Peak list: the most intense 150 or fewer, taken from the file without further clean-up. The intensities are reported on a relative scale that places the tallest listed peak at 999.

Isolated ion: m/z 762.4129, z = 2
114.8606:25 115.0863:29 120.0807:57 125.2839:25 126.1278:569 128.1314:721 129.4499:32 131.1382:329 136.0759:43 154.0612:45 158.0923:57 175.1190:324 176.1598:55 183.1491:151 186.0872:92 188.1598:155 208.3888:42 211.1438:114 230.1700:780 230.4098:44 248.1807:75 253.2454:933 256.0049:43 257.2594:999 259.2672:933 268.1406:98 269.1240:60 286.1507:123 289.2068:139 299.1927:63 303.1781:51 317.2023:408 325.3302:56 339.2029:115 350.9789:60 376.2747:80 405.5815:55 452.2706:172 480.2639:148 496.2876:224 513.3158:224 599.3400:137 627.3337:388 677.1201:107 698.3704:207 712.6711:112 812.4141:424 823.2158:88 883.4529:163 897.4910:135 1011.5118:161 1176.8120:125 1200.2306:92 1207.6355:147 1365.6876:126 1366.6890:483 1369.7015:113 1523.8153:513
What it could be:
* [TMT6plex]-SYFANAQPLQR (very strong)
Mods: a TMT 6/10/11-plex tag on the N-terminus; Chemical formula: C66[13C]4H107N18[15N]O19; Theoretical neutral mass: 1522.8095 Da; Intensity explained: 54%; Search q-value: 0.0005; Specificity: one end was not made by the enzyme
Peaks accounted for: 120.0807 -> F immonium, 126.1278 -> reporter, 128.1314 -> reporter, 131.1382 -> reporter, 136.0759 -> Y immonium, 158.0923 -> y1-NH3, 175.1190 -> y1, 230.1700 -> whole tag, 286.1507 -> y2-NH3, 289.2068 -> a1, 303.1781 -> y2, 317.2023 -> b1, 339.2029 -> internal QPL, 452.2706 -> a2, 480.2639 -> b2, 496.2876 -> y4-NH3, 513.3158 -> y4, 599.3400 -> a3, 627.3337 -> b3, 698.3704 -> b4, 812.4141 -> b5, 883.4529 -> b6, 897.4910 -> y8, 1011.5118 -> b7, 1523.8153 -> precursor

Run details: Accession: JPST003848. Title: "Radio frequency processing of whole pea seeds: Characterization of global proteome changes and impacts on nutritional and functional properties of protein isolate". Sample: Lathyrus oleraceus subsp. oleraceus. Sample details: material: seed protein isolate. Enzyme: trypsin. The peptides were measured on Q Exactive.